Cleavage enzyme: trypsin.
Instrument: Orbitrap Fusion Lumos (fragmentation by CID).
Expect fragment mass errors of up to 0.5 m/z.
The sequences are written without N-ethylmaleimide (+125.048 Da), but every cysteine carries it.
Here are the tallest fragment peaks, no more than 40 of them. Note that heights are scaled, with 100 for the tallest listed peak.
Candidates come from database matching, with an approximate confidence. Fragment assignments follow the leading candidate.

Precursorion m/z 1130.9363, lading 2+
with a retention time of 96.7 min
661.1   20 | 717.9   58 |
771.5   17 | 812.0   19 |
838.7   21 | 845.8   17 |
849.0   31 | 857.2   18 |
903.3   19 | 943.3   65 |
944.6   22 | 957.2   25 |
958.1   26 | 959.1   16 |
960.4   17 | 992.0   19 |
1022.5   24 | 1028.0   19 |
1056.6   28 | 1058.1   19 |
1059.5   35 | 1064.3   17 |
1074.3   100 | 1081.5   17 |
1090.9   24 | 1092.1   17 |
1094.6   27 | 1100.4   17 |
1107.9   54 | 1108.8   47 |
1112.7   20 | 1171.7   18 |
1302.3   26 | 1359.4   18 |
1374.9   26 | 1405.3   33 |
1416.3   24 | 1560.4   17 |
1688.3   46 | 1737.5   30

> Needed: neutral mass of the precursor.
By the relation M = (m/z − 1.00728) × 2, M is 2259.858 Da.

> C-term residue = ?
Residue: arginine (R).

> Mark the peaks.
661.1: y5
717.9: y6
849.0: y7
1074.3: y9
1302.3: y10
1359.4: y11
1416.3: y12
1560.4: y14
943.3: y16^2
1737.5: b14

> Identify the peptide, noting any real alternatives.
CFPCGSGGCPQMGHYADR, probability 0.99